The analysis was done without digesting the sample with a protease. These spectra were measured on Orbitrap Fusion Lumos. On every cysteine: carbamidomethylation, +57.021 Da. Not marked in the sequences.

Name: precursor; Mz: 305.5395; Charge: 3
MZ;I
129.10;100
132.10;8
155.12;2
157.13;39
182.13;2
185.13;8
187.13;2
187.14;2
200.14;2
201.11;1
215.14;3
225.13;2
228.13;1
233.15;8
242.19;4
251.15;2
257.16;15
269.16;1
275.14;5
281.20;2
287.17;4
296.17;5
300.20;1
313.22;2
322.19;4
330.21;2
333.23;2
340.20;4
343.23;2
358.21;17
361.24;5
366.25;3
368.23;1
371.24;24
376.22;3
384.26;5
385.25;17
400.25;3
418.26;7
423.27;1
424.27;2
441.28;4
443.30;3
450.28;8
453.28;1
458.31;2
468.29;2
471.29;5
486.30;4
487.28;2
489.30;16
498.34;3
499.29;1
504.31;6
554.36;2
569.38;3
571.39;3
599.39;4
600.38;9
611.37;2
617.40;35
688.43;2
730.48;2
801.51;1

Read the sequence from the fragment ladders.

A precursor at m/z 305.5395 with charge 3+ means a neutral mass of 913.597 Da.

y series, read from the C-terminus, beginning at water plus a proton (19.018):
y1 132.10: +113.08 = L/I
y2 233.15: +101.05 = T
y3 361.24: +128.09 = K
y4 418.26: +57.02 = G
y5 489.30: +71.04 = A
y6 617.40: +128.10 = K
y7 730.48: +113.08 = L/I
y8 801.51: +71.03 = A
Taking the last y ion from MH+ leaves 113.09 = L/I

b ladder as read from the N-terminus, with a proton (1.007) as the base:
b2 185.13: +184.12 = perhaps A + L/I (order unknown)
b 554.36: +369.23 = an unassigned stretch
Taking water and the last b ion from MH+ leaves 342.23 = an unassigned stretch

With a calculated mass of 913.596 Da, IALKAGKTL is the matched peptide. The masses do not tell L from I, so that choice is not read from the ladders.

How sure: 99%
Peaks accounted for:
  132.10 y1+
  233.15 y2+
  361.24 y3+
  418.26 y4+
  489.30 y5+
  617.40 y6+
  730.48 y7+
  801.51 y8+
  185.13 b2+
  554.36 b6+
  215.14 y2-H2O+
  343.23 y3-H2O+
  400.25 y4-H2O+
  471.29 y5-H2O+
  599.39 y6-H2O+
  300.20 y6-H2O++
  157.13 a2+
  257.16 KAG internal
  269.16 GKT-H2O internal
  287.17 GKT internal
  313.22 ALK internal
  358.21 AGKT internal
  384.26 ALKA internal
  385.25 KAGK internal